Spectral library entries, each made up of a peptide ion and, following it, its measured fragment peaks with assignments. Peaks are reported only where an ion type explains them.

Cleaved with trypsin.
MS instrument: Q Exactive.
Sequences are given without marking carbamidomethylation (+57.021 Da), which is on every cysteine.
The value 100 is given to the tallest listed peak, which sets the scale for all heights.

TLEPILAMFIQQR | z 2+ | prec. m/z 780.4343
120.081 [9](Imm-F) 175.119 [23](y(1)) 183.149 [58](int. PI-CO) 187.144 [100](a(2))
197.129 [4](b(2)-H2O) 199.181 [15](int. IL-CO) 211.144 [42](int. PI) 215.139 [74](b(2))
227.102 [5](int. EP) 227.176 [5](int. IL) 243.134 [5](int. LE) 303.176 [5](y(2))
324.228 [19](int. PIL) 340.187 [4](int. LEP) 344.182 [15](b(3)) 395.267 [15](int. PILA)
431.236 [8](y(3)) 544.321 [23](y(4)) 608.845 [15](y(10)^2) 691.387 [27](y(5))
822.428 [45](y(6)) 893.468 [78](y(7)) 1006.555 [66](y(8)) 1216.686 [84](y(10))
1345.743 [16](y(11))
Estimated confidence: very high, 99%

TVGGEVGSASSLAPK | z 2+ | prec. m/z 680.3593
102.055 [2](Imm-E) 115.050 [2](int. GG) 129.102 [6](y(1)-H2O) 147.113 [2](y(1))
173.128 [100](a(2)) 201.123 [37](b(2)) 244.093 [12](int. GGE) 244.166 [20](y(2))
258.144 [8](b(3)) 315.165 [6](b(4)) 315.202 [6](y(3)) 343.161 [9](int. VGGE)
426.196 [10](b(5)-H2O) 444.207 [6](b(5)) 515.322 [2](y(5)) 525.266 [3](b(6)-H2O)
602.354 [6](y(6)) 673.388 [2](y(7)) 760.418 [7](y(8)) 817.439 [23](y(9))
916.518 [14](y(10)) 1159.594 [35](y(13))
Estimated confidence: very high, 99%

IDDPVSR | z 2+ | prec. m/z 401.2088
158.093 [4](y(1)-NH3) 175.119 [16](y(1)) 201.124 [18](a(2)) 229.119 [13](b(2))
229.640 [2](y(4)^2) 245.124 [3](y(2)-NH3) 262.153 [2](y(2)) 344.144 [2](b(3))
361.221 [3](y(3)) 441.249 [2](y(4)-NH3) 458.273 [100](y(4)) 573.298 [18](y(5))
688.326 [33](y(6))
Estimated confidence: very high, 99%

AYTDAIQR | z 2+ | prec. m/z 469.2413
158.092 [12](y(1)-NH3) 175.119 [80](y(1)) 207.113 [100](a(2)) 235.109 [23](b(2))
286.153 [21](y(2)-NH3) 303.178 [79](y(2)) 416.264 [47](y(3)) 487.303 [78](y(4))
602.330 [50](y(5)) 703.372 [93](y(6))
Estimated confidence: very high, 99%